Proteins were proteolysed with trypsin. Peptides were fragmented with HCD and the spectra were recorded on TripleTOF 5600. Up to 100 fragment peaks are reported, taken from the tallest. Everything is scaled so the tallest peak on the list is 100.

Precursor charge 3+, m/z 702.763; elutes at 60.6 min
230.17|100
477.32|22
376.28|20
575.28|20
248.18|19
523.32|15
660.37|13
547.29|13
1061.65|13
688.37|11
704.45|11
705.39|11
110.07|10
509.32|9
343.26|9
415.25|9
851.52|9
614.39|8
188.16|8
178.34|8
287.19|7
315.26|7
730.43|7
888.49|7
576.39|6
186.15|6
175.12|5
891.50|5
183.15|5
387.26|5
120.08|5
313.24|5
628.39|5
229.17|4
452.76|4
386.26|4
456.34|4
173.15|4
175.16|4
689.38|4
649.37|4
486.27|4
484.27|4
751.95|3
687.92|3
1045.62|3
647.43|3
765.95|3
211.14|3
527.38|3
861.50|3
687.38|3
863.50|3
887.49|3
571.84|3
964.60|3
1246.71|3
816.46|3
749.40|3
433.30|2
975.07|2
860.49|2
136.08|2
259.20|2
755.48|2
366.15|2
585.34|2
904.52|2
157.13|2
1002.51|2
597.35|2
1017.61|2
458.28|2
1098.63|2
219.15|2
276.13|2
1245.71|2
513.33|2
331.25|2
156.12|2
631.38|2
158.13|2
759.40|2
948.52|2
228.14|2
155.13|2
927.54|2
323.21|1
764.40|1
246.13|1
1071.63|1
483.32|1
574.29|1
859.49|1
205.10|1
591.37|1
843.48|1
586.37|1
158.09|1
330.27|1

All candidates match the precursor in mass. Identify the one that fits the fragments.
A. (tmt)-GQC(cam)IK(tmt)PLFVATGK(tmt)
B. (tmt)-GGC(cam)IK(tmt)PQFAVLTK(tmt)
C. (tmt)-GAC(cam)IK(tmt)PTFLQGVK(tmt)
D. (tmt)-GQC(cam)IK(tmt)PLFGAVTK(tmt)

D

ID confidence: 99%
Annotated peaks:
ion	m/z
intact tag	230.17
y2	477.32
y1	376.28
b3	575.28
b5++	523.32
a4	660.37
a3	547.29
y8	1061.65
b4	688.37
y5	704.45
b2	415.25
y6	851.52
b1	287.19
b9++	730.43
y3	576.39
a2	387.26
imm(F)	120.08
b7++	628.39
int. PLFGA	486.27
b5	1045.62
y4	647.43
b10++	765.95
b6++	571.84
y7	964.60
a1	259.20
int. PLFGAV	585.34
int. FGA	276.13
int. C(cam)IK(tmt)	631.38
int. GAV	228.14